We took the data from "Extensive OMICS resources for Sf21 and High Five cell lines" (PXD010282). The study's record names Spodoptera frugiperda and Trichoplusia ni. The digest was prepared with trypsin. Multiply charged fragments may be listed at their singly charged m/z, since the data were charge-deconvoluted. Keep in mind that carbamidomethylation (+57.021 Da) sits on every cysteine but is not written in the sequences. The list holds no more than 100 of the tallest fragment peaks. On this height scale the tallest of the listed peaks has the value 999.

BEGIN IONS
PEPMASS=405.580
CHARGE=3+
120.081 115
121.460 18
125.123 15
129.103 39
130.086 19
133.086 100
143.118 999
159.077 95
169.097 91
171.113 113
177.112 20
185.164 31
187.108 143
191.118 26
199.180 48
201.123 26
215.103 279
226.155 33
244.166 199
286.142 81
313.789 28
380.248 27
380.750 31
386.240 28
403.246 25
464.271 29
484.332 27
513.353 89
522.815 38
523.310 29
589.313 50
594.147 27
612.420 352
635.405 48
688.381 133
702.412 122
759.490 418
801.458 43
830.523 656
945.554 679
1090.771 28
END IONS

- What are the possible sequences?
  GIVDAFVRIPK 0.99

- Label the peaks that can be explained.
  120.08 (imm(F)), 129.10 (y1-H2O), 130.09 (y1-NH3), 143.12 (a2), 171.11 (b2), 187.11 (internal VD-CO), 215.10 (internal VD), 226.16 (y2-H2O), 244.17 (y2), 286.14 (internal VDA), 380.25 (y6^2), 403.25 (internal FVR), 464.27 (y8-H2O^2), 513.35 (y4), 522.82 (y9^2), 612.42 (y5), 759.49 (y6), 830.52 (y7), 945.55 (y8)

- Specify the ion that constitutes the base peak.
  The signal at m/z 143.118 is annotated a2: the first 2 residues (GI), charge 1+, minus CO.